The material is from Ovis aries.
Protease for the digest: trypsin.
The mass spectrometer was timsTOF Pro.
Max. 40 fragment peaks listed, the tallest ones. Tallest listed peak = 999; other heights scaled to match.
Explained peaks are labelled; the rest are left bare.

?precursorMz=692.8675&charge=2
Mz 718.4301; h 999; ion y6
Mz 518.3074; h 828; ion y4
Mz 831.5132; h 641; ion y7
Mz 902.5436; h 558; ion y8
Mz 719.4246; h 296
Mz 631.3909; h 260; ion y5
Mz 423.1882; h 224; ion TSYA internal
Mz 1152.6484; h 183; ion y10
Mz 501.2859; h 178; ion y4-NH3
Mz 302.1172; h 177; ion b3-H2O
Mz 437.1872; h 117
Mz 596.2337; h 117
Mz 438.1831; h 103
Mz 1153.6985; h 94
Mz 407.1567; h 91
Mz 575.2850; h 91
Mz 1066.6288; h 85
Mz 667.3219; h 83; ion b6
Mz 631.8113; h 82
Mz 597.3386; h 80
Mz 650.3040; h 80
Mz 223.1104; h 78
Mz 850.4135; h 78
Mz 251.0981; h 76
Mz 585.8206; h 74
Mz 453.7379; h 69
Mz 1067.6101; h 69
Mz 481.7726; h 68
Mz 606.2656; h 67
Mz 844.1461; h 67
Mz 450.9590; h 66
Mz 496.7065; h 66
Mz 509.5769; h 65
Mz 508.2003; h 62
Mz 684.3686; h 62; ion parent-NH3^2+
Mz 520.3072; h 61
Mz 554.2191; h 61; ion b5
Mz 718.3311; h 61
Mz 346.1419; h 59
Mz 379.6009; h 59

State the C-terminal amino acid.
Arginine [R].

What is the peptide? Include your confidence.
MTSYALSIPFVR
Est. probability: 99%

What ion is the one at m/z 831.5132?
For m/z 831.5132, the assignment is y7: the last 7 residues (LSIPFVR), charge 1+.

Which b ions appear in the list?
b5 and b6.

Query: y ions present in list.
y4, y5, y6, y7, y8 and y10.